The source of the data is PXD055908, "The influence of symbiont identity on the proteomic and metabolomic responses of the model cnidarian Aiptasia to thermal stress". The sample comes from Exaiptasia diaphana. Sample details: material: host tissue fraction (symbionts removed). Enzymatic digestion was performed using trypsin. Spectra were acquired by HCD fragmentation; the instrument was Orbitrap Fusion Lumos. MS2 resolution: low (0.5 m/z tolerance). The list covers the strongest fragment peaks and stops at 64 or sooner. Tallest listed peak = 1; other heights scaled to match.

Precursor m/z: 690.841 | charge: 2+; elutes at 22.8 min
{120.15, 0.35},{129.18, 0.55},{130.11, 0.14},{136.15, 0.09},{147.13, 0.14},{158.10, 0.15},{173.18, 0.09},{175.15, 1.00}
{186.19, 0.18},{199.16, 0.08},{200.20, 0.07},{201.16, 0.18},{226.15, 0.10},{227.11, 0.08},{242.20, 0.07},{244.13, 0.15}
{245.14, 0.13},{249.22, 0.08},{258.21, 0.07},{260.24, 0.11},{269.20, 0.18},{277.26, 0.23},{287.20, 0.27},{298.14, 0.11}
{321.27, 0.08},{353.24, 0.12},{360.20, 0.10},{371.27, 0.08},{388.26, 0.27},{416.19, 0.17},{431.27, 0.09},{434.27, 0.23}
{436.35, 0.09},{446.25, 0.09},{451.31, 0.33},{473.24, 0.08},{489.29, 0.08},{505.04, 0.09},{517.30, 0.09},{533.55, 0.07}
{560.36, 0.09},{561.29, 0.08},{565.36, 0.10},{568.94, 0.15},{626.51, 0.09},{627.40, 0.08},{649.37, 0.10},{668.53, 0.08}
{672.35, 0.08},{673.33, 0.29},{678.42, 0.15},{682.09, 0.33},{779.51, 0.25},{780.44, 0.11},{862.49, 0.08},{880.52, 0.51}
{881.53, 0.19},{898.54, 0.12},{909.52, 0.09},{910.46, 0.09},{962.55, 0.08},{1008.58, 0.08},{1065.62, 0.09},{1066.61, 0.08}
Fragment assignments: imm. F 120.15 | y1-NH3 158.10 | y1 175.15 | b2 245.14 | b3-H2O 298.14 | y3 436.35 | a5 or b9(2+) 473.24 | y8(2+) 505.04 | y9(2+) 533.55 | y4 565.36 | y10(2+) 568.94 | y11(2+) 626.51 | y5 678.42 | prec-H2O(2+) 682.09 | y6 779.51 | y6 iso1 780.44 | y7-H2O 862.49 | y7 880.52 | y7 iso1 881.53 | y8 1008.58 | y9 1065.62
Plausible peptides:
#1 EDAGKTTLEFNR (99%)
Elemental formula: C58H93N17O22
Monoisotopic mass: 1379.6681 Da
Explained intensity: 42%
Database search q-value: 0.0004
Taxon: Exaiptasia diaphana
Observed mass: 1379.667 Da